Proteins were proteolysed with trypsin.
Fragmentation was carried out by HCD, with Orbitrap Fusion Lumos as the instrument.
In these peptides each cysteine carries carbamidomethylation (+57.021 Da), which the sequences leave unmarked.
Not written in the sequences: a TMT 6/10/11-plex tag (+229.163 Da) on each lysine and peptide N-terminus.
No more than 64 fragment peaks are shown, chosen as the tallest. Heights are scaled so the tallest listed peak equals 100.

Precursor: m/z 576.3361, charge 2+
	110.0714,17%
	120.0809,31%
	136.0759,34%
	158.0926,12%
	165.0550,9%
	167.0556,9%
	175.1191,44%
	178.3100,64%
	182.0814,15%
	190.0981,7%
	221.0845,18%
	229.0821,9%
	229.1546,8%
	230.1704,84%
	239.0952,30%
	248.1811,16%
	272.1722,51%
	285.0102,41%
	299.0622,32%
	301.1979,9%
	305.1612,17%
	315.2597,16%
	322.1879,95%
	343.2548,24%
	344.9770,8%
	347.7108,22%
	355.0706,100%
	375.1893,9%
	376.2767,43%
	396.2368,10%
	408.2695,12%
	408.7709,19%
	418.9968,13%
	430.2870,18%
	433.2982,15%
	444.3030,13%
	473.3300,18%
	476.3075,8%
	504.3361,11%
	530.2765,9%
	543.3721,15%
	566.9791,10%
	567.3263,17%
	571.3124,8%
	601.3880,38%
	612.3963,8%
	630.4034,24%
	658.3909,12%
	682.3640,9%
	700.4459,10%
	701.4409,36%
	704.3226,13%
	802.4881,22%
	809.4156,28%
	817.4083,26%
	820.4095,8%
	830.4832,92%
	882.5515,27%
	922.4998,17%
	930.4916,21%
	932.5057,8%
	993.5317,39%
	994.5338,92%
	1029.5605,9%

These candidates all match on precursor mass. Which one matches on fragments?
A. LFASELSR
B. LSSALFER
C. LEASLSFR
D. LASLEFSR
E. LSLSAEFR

Choose E, LSLSAEFR.

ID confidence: 99%
Ion assignments: 175.1191 [y1+ +R]; 322.1879 [y2+ +F]; 809.4156 [y7+]; 343.2548 [b1+ +L]; 430.2870 [b2+ +S]; 543.3721 [b3+ +L]; 630.4034 [b4+ +S]; 701.4409 [b5+ +A]; 830.4832 [b6+ +E]; 158.0926 [y1-NH3+]; 305.1612 [y2-NH3+]; 612.3963 [b4-H2O+]; 315.2597 [a1+]; 802.4881 [a6+]; 567.3263 [precursor-H2O++]; 120.0809 [imm F]; 230.1704 [cleaved tag]